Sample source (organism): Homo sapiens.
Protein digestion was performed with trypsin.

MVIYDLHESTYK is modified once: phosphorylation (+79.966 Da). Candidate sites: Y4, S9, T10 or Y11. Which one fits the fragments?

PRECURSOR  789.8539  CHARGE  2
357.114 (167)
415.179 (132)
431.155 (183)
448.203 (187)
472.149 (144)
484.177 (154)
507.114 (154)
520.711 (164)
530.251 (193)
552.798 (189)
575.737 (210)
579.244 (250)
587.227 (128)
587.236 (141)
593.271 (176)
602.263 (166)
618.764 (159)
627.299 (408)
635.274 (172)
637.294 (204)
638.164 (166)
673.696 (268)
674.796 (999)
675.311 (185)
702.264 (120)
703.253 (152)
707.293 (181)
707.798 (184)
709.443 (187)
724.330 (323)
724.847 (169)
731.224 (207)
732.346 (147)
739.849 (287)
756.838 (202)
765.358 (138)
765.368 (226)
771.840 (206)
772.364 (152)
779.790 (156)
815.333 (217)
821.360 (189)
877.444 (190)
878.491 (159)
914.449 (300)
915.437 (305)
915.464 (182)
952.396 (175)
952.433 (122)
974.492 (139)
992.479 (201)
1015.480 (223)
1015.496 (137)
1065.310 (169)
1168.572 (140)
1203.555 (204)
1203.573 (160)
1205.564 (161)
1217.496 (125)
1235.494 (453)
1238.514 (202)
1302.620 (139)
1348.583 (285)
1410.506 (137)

The location is Y4: MVIY[Phospho]DLHESTYK. The ions y5 at 627.299, b6 at 815.333 and y8 at 992.479 fit Y4 and not S9. Fits Y4, not T10: y5 at 627.299, b6 at 815.333 and y8 at 992.479. ion(s): y5 at 627.299, b6 at 815.333 and y8 at 992.479 | fits: Y4 | does not fit: Y11.

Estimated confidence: secure, 99%
Fragment ions: {"y5": 627.299, "y7": 877.444, "y8": 992.479, "y9": 1235.494, "y10": 1348.583, "y10²⁺": 674.796, "y11²⁺": 724.330, "b4": 587.227, "b5": 702.264, "b6": 815.333, "b7": 952.396, "b10²⁺": 635.274, "y9-H2O": 1217.496, "b9-H2O²⁺": 575.737, "b11-H2O²⁺": 707.798, "int. IY[Phospho]D": 472.149}